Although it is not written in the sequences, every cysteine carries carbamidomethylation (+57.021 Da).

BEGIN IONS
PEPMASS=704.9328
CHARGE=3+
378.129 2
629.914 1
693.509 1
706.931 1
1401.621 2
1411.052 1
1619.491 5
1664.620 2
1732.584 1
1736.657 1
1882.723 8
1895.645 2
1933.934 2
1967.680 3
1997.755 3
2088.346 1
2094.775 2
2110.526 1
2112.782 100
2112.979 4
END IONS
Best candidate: DDFAYCLNCFCDLYAK with a potassium ion in place of a proton (+37.956 Da) (unlocalised) (low)
Peak labels: 378.129 -> b3 | 1619.491 -> b12 | 1664.620 -> y12 | 1732.584 -> b13 | 1882.723 -> y14 | 1895.645 -> b14 | 1997.755 -> y15 | 2112.782 -> p

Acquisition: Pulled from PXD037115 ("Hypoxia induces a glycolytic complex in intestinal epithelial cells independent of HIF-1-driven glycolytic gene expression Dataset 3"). The material is from Homo sapiens. Sample conditions: strain: Caco-2; material: cells. Digestion: trypsin. Analysis was carried out on Q Exactive. The peak lists were processed by MaxQuant, which moves fragments of known charge to their 1+ m/z.